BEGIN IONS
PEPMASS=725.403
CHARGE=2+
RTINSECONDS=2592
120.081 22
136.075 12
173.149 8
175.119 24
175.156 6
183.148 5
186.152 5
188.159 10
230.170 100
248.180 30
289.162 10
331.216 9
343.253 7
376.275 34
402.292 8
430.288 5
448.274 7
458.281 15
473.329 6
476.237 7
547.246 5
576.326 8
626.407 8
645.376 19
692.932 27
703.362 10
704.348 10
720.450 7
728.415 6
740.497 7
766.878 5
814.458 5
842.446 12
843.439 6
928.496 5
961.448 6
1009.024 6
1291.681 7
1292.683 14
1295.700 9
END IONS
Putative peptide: [+229.1629]-MDLDEQLK[+229.1629] [probable, 90%]
Calculated mass: 1448.7951 Da
Explained intensity: 31%
Cleavages seen: 4 of 7
Source protein: Transcription elongation factor SPT5 (SUPT5H, O00267)
Measured neutral mass: 1448.791 Da
Assigned peaks: 230.170 is intact tag, 376.275 is y1, 476.237 is b2, 704.348 is b4, 961.448 is b6

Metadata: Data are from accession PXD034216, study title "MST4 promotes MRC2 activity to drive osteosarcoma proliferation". This sample is of Homo sapiens origin. Cell pellets lysed in SDT buffer, FASP trypsin digestion, TMT 6-plex labelling, high-pH reverse-phase fractionation, nanoLC C18 separation, Orbitrap data-dependent top10 HCD acquisition in positive mode. Conditions of this sample: strain: SaOS-2; material: osteosarcoma cells; tmt mix: MST4 overexpression and empty vector control, three replicates each. Cleavage enzyme: trypsin. The mass spectrometer used was Orbitrap Fusion, with HCD as the fragmentation method.